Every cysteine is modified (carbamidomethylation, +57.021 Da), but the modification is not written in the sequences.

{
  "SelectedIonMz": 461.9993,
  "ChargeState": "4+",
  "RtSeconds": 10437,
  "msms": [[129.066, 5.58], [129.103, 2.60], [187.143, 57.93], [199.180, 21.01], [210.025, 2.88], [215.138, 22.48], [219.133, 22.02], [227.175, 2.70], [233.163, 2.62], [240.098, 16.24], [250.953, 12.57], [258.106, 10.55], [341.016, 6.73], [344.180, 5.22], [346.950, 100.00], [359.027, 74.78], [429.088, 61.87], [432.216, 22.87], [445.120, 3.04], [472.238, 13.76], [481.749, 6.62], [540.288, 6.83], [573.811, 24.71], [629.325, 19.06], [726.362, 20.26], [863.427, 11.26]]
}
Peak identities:
* 129.103 = y1-H2O+
* 187.143 = a2+
* 215.138 = b2+
* 344.180 = b3+
* 432.216 = y7++
* 472.238 = b4+
* 481.749 = y8++
* 540.288 = y5+
* 573.811 = y10++
* 629.325 = y11-NH3++
* 726.362 = y6+
* 863.427 = y7+
Likeliest peptide: TIEQVQAIVHWANAHK
How sure: 99%
Other candidates: -
Mods: none | Calculated monoisotopic mass: 1843.9693 Da | Mass error: -0.7 ppm | Explained intensity: 38% | Protein: D-2-hydroxyglutarate dehydrogenase (PP_5154, Q88CM6) | Measured neutral mass: 1843.968 Da | Order not shown by the fragments: T1-I2, V5-Q6, A7-I8, A12-K16

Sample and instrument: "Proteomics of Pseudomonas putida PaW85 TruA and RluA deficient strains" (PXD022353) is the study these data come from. The material is from Pseudomonas putida KT2440. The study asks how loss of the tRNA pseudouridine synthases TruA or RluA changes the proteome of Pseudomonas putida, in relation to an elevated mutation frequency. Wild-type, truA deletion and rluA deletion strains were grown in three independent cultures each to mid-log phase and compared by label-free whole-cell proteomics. The sample: strain: PaW85 (KT2440 isogenic); material: whole cells; genotype: rluA deletion; medium: M9 glucose + casamino acids; time: mid-log phase. The proteins were cleaved with trypsin. Measurements were performed with LTQ Orbitrap XL as the instrument.